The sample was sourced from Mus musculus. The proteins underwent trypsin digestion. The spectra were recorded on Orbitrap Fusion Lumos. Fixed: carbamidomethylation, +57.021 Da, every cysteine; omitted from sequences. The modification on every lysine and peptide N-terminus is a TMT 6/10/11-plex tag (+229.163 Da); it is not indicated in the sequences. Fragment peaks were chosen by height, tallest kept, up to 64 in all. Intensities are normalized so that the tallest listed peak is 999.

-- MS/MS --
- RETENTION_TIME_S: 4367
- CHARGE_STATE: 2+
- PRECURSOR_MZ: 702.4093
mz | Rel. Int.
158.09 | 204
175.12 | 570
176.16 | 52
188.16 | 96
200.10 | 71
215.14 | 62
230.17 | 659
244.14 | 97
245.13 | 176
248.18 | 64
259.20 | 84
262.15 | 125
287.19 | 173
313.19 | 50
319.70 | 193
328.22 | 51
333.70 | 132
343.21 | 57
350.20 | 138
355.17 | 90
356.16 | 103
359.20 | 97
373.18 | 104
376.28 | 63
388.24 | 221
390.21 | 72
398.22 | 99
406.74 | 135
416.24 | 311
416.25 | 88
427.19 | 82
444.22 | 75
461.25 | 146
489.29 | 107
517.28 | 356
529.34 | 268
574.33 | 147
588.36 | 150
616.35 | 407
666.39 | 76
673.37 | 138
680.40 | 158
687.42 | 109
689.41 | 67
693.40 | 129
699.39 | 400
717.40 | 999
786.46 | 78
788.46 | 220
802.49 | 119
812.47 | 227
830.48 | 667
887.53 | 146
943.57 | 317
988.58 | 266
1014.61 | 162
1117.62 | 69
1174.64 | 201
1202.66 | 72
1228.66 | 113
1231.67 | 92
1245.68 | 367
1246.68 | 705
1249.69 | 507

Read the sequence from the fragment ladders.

In neutral form, the 2+ precursor at m/z 702.4093 has a mass of 1402.804 Da.

Take water plus a proton (19.018) as the start and read the y series from the C-terminus:
y1 175.12: +156.10 = R
y2 262.15: +87.03 = S
y3 390.21: +128.06 = Q
y4 461.25: +71.04 = A
y5 574.33: +113.08 = L/I
y6 687.42: +113.09 = L/I
y7 788.46: +101.04 = T
y8 887.53: +99.07 = V
y9 988.58: +101.05 = T
y10 1117.62: +129.04 = E
What is left from the last y ion to MH+: 286.19 = G with the terminal +229.16

Starting from a proton (1.007), the b series reads from the N-terminus:
b1 287.19: +286.18 = G with the terminal +229.16
b2 416.24: +129.05 = E
b3 517.28: +101.04 = T
b4 616.35: +99.07 = V
b5 717.40: +101.05 = T
b6 830.48: +113.08 = L/I
b7 943.57: +113.09 = L/I
b8 1014.61: +71.04 = A
Step from the last b ion to MH+ less water: 371.19 = an unread stretch

GETVTILAQSR is the matched peptide, and its calculated mass is 1402.798 Da. Note that the steps do not separate L from I.

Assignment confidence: 99%
Labelled peaks:
717.40: b5
830.48: b6
230.17: cleaved tag
175.12: y1
616.35: b4
699.39: b5-H2O
517.28: b3
943.57: b7
416.24: b2
988.58: y9
812.47: b6-H2O
388.24: a2
788.46: y7
158.09: y1-NH3
245.13: y2-NH3
287.19: b1
1014.61: b8
588.36: a4
574.33: y5
461.25: y4
887.53: y8
693.40: prec-H2O++
262.15: y2
802.49: a6
687.42: y6
489.29: a3
373.18: y3-NH3
398.22: b2-H2O
244.14: y2-H2O
259.20: a1
444.22: y4-NH3
390.21: y3
200.10: internal-AQ
1117.62: y10
689.41: a5
215.14: internal-TI
328.22: internal-TIL
313.19: internal-LAQ